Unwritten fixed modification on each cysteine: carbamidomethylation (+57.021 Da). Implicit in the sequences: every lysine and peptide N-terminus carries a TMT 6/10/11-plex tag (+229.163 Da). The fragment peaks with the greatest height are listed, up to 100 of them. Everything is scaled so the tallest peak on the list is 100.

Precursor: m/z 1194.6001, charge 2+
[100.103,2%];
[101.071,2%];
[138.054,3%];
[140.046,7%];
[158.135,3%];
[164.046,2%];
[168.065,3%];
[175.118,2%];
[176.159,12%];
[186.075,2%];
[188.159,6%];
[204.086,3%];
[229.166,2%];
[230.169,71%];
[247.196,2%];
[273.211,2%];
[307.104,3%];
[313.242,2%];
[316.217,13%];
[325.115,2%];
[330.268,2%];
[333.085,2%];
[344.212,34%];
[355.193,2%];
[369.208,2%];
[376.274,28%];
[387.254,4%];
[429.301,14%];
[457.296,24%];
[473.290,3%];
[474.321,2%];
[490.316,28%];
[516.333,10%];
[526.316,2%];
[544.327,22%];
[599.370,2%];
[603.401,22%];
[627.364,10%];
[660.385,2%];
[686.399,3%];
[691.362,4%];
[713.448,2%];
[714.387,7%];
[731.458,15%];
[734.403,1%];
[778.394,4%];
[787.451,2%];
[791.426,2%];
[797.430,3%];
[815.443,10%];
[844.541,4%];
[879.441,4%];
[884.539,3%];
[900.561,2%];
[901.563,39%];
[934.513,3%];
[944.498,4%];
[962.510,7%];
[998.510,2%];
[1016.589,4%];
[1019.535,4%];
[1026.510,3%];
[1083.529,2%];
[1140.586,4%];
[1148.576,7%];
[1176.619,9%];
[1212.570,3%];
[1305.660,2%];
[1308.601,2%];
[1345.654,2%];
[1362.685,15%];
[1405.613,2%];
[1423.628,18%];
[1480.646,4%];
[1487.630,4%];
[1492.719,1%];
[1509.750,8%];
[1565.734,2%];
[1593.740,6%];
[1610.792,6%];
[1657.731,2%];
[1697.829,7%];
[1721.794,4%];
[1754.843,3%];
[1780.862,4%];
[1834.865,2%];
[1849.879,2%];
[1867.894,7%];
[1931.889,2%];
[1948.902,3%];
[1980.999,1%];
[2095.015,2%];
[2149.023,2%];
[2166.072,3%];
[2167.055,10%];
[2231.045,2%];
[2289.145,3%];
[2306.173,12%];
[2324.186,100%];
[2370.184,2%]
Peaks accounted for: 376.274 -> y1 +K; 490.316 -> y2 +N; 603.401 -> y3 +L; 731.458 -> y4 +Q; 844.541 -> y5 +L; 901.563 -> y6 +G; 1016.589 -> y7 +D; 1176.619 -> y8 +C; 1305.660 -> y9 +E; 1362.685 -> y10 +G; 1509.750 -> y11 +F; 1610.792 -> y12 +T; 1697.829 -> y13 +S; 1931.889 -> y15 +SM[+15.9949]; 344.212 -> b1 +N; 457.296 -> b2 +L; 544.327 -> b3 +S; 691.362 -> b4 +M[+15.9949]; 778.394 -> b5 +S; 879.441 -> b6 +T; 1026.510 -> b7 +F; 1083.529 -> b8 +G; 1212.570 -> b9 +E; 1487.630 -> b11 +CD; 1657.731 -> b13 +GL; 473.290 -> y2-NH3; 713.448 -> y4-H2O; 884.539 -> y6-NH3; 1345.654 -> y10-NH3; 1492.719 -> y11-NH3; 1780.862 -> y14-CH4SO; 1867.894 -> y15-CH4SO; 526.316 -> b3-H2O; 627.364 -> b4-CH4SO; 815.443 -> b6-CH4SO; 962.510 -> b7-CH4SO; 1019.535 -> b8-CH4SO; 1148.576 -> b9-CH4SO; 1308.601 -> b10-CH4SO; 1423.628 -> b11-CH4SO; 1480.646 -> b12-CH4SO; 1593.740 -> b13-CH4SO; 1721.794 -> b14-CH4SO; 1834.865 -> b15-CH4SO; 316.217 -> a1; 429.301 -> a2; 516.333 -> a3; 998.510 -> a7; 333.085 -> int. CDG; 101.071 -> imm. Q; 230.169 -> cleaved tag
Top candidate: NLSM[+15.9949]STFGECDGLQLNK - 99%
Theoretical neutral mass: 2387.1867 Da
Intensity explained: 66%
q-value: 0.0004
Protein: Coronin (NEMVEDRAFT_v1g157985, A7RFP3)
Protein's organism: Nematostella vectensis
Observed mass: 2387.186 Da

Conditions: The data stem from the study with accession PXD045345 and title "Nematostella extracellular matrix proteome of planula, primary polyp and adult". The analysed material came from Nematostella vectensis. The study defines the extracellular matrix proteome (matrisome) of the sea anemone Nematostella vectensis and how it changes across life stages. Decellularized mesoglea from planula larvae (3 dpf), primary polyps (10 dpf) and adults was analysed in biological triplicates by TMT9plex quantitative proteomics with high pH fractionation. Sample conditions: material: decellularized mesoglea (extracellular matrix). Digestion was done with trypsin. Measured on Q Exactive.